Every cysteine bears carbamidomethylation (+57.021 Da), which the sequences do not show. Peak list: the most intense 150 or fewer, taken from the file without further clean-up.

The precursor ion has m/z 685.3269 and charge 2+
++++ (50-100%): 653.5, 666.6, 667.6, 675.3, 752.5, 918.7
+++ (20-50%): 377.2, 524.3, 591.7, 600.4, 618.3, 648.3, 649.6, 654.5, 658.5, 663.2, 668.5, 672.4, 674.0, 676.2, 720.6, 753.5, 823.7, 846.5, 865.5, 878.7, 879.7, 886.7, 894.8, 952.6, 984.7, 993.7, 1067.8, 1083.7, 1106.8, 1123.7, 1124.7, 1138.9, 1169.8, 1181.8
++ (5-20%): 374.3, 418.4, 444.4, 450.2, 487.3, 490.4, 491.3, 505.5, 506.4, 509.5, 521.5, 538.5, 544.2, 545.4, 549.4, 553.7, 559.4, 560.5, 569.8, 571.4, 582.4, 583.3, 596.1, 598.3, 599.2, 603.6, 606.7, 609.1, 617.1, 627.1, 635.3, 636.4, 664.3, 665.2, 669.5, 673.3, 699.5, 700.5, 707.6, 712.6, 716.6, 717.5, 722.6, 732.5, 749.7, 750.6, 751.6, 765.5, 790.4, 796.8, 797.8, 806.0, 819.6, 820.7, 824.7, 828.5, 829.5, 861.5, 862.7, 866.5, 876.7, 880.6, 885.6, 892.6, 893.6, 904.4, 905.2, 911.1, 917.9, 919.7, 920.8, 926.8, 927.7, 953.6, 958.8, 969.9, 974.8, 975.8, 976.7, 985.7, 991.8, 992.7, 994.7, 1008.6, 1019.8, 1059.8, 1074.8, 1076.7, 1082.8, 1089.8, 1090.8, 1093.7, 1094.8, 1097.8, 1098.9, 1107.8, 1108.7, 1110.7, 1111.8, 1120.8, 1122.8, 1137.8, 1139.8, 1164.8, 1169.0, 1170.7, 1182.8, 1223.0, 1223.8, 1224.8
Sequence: TSNDSLVEFTEK, probability 0.99
Elemental formula: C58H92N14O24 | Calculated mass: 1368.6409 Da | Mass error: -1.2 ppm | Intensity explained: 26% | Backbone bonds with an ion: 8 of 11 | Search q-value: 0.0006 | Order taken from the database: T1-S2, T10-K12
Assigned peaks: y3 377.2; b4 418.4; b5-H2O 487.3; y4 524.3; b6-H2O 600.4; b6 618.3; y5 653.5; y5 13C 654.5; b7-H2O 699.5; b7 717.5; y6 752.5; y6 13C 753.5; b8 846.5; y7 865.5; y7 13C 866.5; y8 952.6; y8 13C 953.6; b9 993.7; b9 13C 994.7; y9 1067.8; b10-H2O 1076.7; y10-NH3 1164.8; y10 1181.8; y10 13C 1182.8

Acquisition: Organisms in this study: Mycoplasmoides genitalium G37 and Mycoplasma mycoides subsp. capri str. GM12. Cleavage enzyme: trypsin. The spectra were recorded on LTQ Orbitrap Velos Pro. Fragment m/z values are accurate only to about 0.5.